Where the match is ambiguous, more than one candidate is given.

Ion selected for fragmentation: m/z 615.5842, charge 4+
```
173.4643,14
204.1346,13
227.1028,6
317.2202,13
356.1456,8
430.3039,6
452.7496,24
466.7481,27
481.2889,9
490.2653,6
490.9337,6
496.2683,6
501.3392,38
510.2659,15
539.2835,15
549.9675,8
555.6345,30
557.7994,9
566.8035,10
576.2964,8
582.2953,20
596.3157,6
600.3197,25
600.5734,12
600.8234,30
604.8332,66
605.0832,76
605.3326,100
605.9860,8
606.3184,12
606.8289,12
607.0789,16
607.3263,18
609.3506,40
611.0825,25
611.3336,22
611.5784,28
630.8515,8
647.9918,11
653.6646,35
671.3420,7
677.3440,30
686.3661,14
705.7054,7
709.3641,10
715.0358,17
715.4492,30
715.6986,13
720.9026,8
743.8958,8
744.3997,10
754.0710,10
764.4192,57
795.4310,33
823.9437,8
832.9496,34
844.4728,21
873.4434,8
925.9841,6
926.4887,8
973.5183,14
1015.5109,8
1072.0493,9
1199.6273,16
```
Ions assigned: 204.1346: y(2)+, 227.1028: PE internal, 317.2202: y(3)+, 356.1456: PEE internal, 430.3039: y(4)+, 466.7481: b(7)++, 481.2889: b(4)+, 496.2683: b(12)+++, 501.3392: y(5)+, 510.2659: b(8)++, 539.2835: b(13)+++, 555.6345: y(15)+++, 557.7994: b(9)-H2O++, 566.8035: b(9)++, 582.2953: b(14)+++, 600.3197: y(11)++, 600.8234: y(11)++ isotope, 609.3506: b(5)+, 611.0825: prec-H2O++++, 611.3336: prec-NH3++++, 630.8515: b(10)++, 653.6646: b(16)+++, 677.3440: b(17)+++, 715.0358: b(18)+++, 715.4492: y(7)+, 720.9026: y(13)++, 743.8958: b(12)++, 744.3997: b(12)++ isotope, 754.0710: y(20)+++, 764.4192: y(14)++, 795.4310: b(6)+, 823.9437: y(15)-H2O++, 832.9496: y(15)++, 844.4728: y(8)+, 925.9841: y(16)++, 926.4887: y(16)++ isotope, 973.5183: y(9)+, 1015.5109: b(17)++, 1072.0493: b(18)++, 1199.6273: y(11)+
Best candidate: [Carbamyl]-RPIAQWHSLKPEEEVDALLGK
ID confidence: 0.40
Close rivals: another sequence or form - 0.60
Measured neutral mass: 2458.308 Da

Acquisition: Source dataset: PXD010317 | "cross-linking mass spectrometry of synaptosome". Species of origin: Mus musculus. Sample details: run type: fraction series; strain: C57BL/6; material: cerebellum; extract: synaptosome fraction; treatment: DSSO cross-linking; fraction: SCX fraction 19. For digestion, trypsin was used. Setup: LTQ Orbitrap Elite, CID.